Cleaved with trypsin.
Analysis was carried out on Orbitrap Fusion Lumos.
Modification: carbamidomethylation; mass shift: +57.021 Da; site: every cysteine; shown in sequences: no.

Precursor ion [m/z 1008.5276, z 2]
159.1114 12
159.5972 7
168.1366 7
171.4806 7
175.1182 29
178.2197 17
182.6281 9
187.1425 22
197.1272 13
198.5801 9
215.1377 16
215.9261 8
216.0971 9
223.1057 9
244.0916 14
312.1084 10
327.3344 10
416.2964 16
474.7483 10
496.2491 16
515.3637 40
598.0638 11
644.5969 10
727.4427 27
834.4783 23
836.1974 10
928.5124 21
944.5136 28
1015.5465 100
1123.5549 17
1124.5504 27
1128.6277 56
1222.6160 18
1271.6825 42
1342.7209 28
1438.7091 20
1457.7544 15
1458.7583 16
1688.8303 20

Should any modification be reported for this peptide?
Reportable modification: yes; methylation on E9.

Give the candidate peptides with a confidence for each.
ITLGSSDAE(+14.02)ISSNPDVIKR [high]

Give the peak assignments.
ion	m/z
y1	175.1182
a2	187.1425
b2-H2O	197.1272
b2	215.1377
y3	416.2964
y4	515.3637
y6	727.4427
y8	928.5124
y9	1015.5465
y10	1128.6277
y11	1271.6825
y12	1342.7209
y13	1457.7544
y13 13C	1458.7583
y16	1688.8303

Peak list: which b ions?
b2.

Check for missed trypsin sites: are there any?
It contains 1, located after K18.

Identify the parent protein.
AMP-dependent synthetase and ligase (Fjoh_4728, A5FAN8), residues 513 to 531.